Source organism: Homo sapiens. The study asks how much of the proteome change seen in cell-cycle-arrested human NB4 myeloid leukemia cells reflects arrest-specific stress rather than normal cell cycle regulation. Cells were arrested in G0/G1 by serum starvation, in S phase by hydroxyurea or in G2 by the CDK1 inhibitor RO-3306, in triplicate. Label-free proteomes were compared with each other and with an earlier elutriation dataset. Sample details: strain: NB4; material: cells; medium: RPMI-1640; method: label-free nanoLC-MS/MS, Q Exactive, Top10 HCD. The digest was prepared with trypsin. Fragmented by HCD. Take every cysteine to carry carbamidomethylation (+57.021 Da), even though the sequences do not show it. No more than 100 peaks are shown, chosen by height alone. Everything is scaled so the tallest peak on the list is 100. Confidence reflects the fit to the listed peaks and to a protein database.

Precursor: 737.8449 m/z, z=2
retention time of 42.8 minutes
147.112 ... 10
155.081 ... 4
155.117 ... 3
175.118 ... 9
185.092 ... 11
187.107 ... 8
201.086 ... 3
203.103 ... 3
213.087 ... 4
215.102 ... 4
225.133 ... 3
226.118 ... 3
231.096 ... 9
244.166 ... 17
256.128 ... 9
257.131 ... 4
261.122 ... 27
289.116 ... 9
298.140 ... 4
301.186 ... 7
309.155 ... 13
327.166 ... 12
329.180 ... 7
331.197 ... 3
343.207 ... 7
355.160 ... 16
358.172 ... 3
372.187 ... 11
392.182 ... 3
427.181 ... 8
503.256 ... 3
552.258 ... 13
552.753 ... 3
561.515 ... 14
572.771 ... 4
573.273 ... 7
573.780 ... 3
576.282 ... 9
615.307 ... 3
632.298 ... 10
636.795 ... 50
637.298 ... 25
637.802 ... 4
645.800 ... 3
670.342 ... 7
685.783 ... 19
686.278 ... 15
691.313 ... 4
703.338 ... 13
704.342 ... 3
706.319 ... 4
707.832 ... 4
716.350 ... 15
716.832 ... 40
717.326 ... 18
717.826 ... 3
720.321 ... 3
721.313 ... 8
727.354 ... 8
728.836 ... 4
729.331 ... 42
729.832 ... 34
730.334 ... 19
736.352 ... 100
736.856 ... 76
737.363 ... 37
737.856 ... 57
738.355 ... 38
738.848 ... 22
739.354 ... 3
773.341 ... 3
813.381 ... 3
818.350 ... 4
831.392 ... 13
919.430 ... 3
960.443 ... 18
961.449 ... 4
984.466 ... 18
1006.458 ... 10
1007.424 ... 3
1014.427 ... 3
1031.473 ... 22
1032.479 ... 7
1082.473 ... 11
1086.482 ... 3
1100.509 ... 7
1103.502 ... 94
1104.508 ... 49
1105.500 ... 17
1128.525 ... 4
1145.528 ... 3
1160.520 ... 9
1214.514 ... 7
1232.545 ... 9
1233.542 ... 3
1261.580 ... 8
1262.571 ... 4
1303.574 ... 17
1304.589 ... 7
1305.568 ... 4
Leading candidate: [+43.0058]-KAEPSEVDMNSPK
Certainty: firm
Molecular formula: C60H99N17O24S | Precursor mass error: -1.2 ppm | Bonds covered: 10 of 12 | From protein: Nucleolar RNA helicase 2 (DDX21, Q9NR30) | Protein's organism: Homo sapiens | Precursor neutral mass: 1473.675 Da | Residues the ladder does not order: E6-V7, M9-N10
Marked peaks: y1 = 147.11 | b2-H2O = 225.13 | b2-NH3 = 226.12 | y2 = 244.17 | internal-AEP = 298.14 | y3 = 331.20 | b3-NH3 = 355.16 | b3 = 372.19 | y10^2 = 552.26 | y5 = 576.28 | y6 = 691.31 | precursor-H2O^2 = 728.84 | precursor-NH3^2 = 729.33 | precursor-NH3^2 M+1 = 729.83 | precursor-NH3^2 M+2 = 730.33 | y7-NH3 = 773.34 | y8 = 919.43 | y9 = 1006.46 | y10-NH3 = 1086.48 | y10 = 1103.50 | y10 M+1 = 1104.51 | b11-NH3 = 1214.51 | y11 = 1232.55 | y11 M+1 = 1233.54 | y12 = 1303.57 | y12 M+1 = 1304.59